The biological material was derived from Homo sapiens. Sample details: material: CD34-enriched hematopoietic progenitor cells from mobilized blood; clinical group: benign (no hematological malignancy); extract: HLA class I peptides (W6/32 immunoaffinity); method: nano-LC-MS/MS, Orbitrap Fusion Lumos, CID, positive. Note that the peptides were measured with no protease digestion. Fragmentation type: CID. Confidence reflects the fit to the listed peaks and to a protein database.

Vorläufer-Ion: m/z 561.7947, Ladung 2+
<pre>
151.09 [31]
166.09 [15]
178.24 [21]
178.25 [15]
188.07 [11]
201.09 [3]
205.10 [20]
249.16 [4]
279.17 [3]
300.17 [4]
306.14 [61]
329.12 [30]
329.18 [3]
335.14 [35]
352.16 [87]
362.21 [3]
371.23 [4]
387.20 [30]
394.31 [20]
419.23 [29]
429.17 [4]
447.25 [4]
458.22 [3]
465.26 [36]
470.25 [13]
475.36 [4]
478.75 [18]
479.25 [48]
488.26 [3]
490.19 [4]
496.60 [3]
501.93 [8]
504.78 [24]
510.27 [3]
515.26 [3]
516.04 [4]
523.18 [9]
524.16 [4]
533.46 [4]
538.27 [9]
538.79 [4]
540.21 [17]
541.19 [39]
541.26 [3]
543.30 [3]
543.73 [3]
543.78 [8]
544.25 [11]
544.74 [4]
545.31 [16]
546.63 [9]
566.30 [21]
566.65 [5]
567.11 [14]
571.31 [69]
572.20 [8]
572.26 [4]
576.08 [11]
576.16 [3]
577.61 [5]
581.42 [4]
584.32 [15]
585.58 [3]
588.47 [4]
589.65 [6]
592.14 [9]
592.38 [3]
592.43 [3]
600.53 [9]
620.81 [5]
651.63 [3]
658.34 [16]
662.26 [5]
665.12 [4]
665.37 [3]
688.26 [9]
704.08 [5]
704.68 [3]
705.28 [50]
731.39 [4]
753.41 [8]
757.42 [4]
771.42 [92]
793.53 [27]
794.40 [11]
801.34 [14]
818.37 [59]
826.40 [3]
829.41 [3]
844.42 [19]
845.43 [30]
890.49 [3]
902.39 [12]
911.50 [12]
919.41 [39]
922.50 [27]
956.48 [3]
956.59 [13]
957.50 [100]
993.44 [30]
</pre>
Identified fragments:
  166.09 y_1
  201.09 b_2
  329.18 b_3
  352.16 y_2
  371.23 int. KEI
  387.20 int. SLW
  458.22 b_4
  470.25 b_8-H2O²⁺
  479.25 b_8²⁺
  571.31 b_5
  658.34 b_6
  665.37 y_5
  753.41 b_7-H2O
  771.42 b_7
  794.40 y_6
  922.50 y_7
  957.50 b_8
Sequences that fit:
- AEKEISLWF (99%)
Chemical formula: C54H79N11O15
Backbone bonds with an ion: 7 of 8
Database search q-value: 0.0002
Source protein: Nucleoside diphosphate kinase B (NME2, P22392)
Protein positions: 126-134
Species: Homo sapiens
Order not fixed by the main ion series: A1-E2
Likely also present: AENNEFITW (2+, m/z 562.26): y_1 205.10, y_2 306.14, y_3 419.23, b_4 429.17, y_4 566.30, b_6 705.28, b_7 818.37, b_8 919.41